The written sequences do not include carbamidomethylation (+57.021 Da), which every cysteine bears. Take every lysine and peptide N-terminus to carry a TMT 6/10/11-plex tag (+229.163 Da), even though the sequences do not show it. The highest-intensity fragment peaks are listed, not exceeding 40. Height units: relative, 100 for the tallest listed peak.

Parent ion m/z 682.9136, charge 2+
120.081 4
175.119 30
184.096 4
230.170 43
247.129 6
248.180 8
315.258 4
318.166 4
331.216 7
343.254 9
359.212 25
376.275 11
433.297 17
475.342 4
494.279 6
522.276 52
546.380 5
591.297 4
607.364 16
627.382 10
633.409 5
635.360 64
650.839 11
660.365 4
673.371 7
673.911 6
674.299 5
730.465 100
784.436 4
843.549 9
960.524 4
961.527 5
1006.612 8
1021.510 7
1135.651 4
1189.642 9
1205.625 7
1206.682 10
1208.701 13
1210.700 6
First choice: EYIPSIGK
Reliability: 99%
Modifications: only the fixed ones
Theoretical neutral mass: 1363.8117 Da
Error: +0.7 ppm
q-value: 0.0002
Protein: Elongation factor G (fusA, A0A6P1ZH09)
Position in protein: 537-544
Taxon: Oceanidesulfovibrio marinus
Precursor neutral mass: 1363.813 Da
Order not shown by the fragments: none
Peak identities:
- tag ion, 230.170
- a1, 331.216
- b1, 359.212
- y1, 376.275
- y2, 433.297
- a2, 494.279
- b2, 522.276
- y3, 546.380
- a3, 607.364
- y4, 633.409
- b3, 635.360
- parent-H2O++, 673.911
- y5, 730.465
- y6, 843.549
- y7, 1006.612

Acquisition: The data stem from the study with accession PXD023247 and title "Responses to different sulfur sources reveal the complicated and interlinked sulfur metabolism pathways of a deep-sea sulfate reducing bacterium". The origin of the sample is Oceanidesulfovibrio marinus. Sample conditions: run type: fraction series; strain: CS1; material: cells. The digest was prepared with trypsin. Mass spectrometer: Q Exactive Plus. Fragmentation method: HCD.